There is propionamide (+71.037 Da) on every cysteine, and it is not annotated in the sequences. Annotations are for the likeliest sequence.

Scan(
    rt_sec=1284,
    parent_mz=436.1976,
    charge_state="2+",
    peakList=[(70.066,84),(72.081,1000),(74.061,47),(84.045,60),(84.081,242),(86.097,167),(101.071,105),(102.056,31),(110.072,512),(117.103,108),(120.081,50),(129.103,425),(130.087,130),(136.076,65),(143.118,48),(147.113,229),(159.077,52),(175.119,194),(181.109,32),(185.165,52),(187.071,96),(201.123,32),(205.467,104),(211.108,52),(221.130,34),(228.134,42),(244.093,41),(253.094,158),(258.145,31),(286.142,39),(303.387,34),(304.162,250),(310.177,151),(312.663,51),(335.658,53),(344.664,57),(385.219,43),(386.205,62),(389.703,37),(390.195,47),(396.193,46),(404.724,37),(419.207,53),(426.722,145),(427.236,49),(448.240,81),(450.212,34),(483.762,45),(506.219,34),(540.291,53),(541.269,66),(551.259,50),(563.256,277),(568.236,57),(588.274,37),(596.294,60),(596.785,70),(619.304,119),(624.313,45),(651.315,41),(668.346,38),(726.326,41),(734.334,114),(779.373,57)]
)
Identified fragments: [(110.072, "imm. H"), (304.162, "y2"), (175.119, "y1"), (86.097, "imm. L/I"), (253.094, "b2"), (619.304, "y5"), (734.334, "y6"), (84.045, "imm. E-H2O"), (568.236, "b5"), (506.219, "y4"), (102.056, "imm. E")]
Peptide matches:
1. HDISDER 99%
Formula: C34H54N12O15 | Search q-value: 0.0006 | Protein: RNA-binding protein 5 (RBM5, P52756) | Neutral mass: 870.381 Da | Order not fixed by the main ion series: S4-D5

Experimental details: organism=Homo sapiens. The sample: material: anti-Flag immunoprecipitate from whole-cell lysate; extract: Flag affinity pull-down, SDS-PAGE gel bands. Digestion: trypsin. Data were collected with HCD fragmentation on Q Exactive HF.